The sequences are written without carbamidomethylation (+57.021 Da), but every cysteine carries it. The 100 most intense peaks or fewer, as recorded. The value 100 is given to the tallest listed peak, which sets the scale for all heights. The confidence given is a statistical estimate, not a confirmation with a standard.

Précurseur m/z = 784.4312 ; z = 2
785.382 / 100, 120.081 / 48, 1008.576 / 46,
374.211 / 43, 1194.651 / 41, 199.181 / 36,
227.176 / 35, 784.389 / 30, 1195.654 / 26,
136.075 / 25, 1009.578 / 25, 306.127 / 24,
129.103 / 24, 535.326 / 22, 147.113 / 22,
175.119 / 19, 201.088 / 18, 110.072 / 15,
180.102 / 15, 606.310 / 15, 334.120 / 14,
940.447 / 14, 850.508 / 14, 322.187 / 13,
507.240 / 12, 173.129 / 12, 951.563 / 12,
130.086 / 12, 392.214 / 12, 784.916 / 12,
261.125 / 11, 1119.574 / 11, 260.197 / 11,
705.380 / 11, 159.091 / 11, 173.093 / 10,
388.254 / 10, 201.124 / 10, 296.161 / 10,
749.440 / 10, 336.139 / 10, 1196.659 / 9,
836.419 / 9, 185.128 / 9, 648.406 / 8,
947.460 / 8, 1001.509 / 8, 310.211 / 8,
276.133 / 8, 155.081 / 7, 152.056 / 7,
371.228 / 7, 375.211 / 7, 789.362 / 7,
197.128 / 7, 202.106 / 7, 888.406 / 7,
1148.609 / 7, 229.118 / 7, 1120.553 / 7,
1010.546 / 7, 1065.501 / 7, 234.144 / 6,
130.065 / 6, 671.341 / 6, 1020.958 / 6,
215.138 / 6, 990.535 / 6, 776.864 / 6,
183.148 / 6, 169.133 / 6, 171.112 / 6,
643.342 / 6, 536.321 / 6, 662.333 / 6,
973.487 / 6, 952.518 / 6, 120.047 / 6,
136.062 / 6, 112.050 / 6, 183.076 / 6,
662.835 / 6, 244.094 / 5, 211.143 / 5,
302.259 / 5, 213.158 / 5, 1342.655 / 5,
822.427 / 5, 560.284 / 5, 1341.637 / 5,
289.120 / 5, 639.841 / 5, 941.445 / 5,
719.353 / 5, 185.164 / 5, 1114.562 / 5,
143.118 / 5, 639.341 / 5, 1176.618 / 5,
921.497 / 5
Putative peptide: LLM[+15.9949]WGTTTIFQLK
Probability: 0.99
Mass error: -0.1 ppm
Share of listed intensity explained: 40%
Protein's organism: Ectocarpus siliculosus
Order not fixed by the main ion series: none
Ions assigned: 147.113 [y1], 260.197 [y2], 388.254 [y3], 535.326 [y4], 648.406 [y5], 850.508 [y7], 951.563 [y8], 1008.576 [y9], 1194.651 [y10], 671.341 [y11++], 227.176 [b2], 374.211 [b3], 560.284 [b4], 129.103 [y1-H2O], 130.086 [y1-NH3], 371.228 [y3-NH3], 662.333 [y11-H2O++], 310.211 [b3-CH4SO], 199.181 [a2], 120.081 [imm(F)], 159.091 [imm(W)], 662.835 [y11-H2O++ 13C], 1009.578 [y9 13C], 1195.654 [y10 13C], 1196.659 [y10 13C2]
Another precursor seems to contribute: EALM[+15.9949]TTVHAM[+15.9949]TATQMVVDGTSK [z=3] - 201.088 [b2], 234.144 [y2], 392.214 [y4], 507.240 [y5], 606.310 [y6], 705.380 [y7], 836.419 [y8]

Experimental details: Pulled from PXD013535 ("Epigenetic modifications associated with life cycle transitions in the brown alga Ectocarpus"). Derived from Ectocarpus siliculosus. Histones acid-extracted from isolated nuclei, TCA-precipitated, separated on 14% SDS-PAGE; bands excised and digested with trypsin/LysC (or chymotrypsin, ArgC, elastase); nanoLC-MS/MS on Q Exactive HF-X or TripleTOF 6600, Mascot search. Sample conditions: strain: Ec32; material: histones from isolated nuclei; extract: acid-extracted histones, SDS-PAGE gel band, protease digest. Peptides were produced with trypsin as the protease. The measurements used Q Exactive HF-X as the mass spectrometer and HCD for fragmentation.